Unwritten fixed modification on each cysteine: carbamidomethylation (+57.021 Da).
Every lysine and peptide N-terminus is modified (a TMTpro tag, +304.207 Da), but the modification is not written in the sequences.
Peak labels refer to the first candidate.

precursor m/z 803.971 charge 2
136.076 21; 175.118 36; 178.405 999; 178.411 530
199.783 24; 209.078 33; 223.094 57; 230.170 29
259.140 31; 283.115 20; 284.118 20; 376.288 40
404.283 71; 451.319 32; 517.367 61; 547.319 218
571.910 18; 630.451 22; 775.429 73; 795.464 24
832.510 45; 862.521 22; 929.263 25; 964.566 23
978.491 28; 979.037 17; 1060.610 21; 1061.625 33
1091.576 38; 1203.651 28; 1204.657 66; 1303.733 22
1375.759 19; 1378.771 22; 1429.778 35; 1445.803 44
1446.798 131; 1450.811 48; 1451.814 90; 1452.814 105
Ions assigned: 175.118 y1 | 547.319 y5 | 775.429 y7 | 1203.651 y11 | 404.283 b1 | 517.367 b2 | 630.451 b3 | 832.510 b5 | 1060.610 b7 | 259.140 y2-NH3 | 376.288 a1 | 795.464 precursor-NH3(2+)
Suggested sequence: VIISDIDGTITR
Match probability: 99%
Formula: C64[13C]7H124N16[15N]2O23 | Share of listed intensity explained: 21%

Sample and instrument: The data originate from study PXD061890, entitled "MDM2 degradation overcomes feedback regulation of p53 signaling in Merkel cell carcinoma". The sample analysed here came from Homo sapiens. enzyme=trypsin. Spectra were recorded on Orbitrap Fusion Lumos using HCD fragmentation.